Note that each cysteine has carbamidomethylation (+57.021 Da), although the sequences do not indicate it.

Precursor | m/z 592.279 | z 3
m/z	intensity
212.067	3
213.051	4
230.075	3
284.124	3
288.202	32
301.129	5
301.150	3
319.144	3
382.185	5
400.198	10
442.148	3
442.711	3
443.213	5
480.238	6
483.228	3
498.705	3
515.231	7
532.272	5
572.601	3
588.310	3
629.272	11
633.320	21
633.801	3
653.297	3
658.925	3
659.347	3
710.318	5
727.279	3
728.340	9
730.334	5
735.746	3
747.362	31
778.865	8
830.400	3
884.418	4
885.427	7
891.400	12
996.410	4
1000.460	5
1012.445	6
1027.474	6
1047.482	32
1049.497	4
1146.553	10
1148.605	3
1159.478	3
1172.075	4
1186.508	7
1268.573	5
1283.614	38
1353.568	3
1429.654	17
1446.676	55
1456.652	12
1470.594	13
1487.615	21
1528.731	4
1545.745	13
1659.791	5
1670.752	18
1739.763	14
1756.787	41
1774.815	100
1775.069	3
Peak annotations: b2-H2O 212.067, b2-NH3 213.051, b2 230.075, y2 288.202, int. YH 301.129, a3 301.150, int. VYH 400.198, y7++ 442.711, y4 532.272, b5 629.272, y5 633.320, y10-NH3++ 633.801, b6-H2O 710.318, b6 728.340, y6-NH3 730.334, y6 747.362, y13++ 830.400, y7 884.418, b7 891.400, y8 1047.482, y9 1146.553, y10 1283.614, y11-NH3 1429.654, y11 1446.676, b12-NH3 1470.594, b12 1487.615, y12-NH3 1528.731, y12 1545.745, y13 1659.791, parent 1774.815
Candidate sequences: {"DNVYHVYHNTEDLR": "firm"}
Formula: C77H111N23O26; Monoisotopic mass: 1773.8071 Da; Cleavages seen: 11 of 13; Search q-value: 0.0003; Protein match: Paladin (Pald1, P70261); Location: 223-236; Organism: Mus musculus

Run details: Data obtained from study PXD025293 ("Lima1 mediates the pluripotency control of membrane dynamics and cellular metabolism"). Sample source (organism): Mus musculus. Recorded for this sample: treatment: proximity-dependent biotinylation of Lima1 interactors; extract: anti-biotin antibody enrichment of biotinylated peptides. Protease: trypsin. The instrument used was timsTOF Pro. Processing: isotope clusters collapsed and converted to charge 1; other peaks left as measured.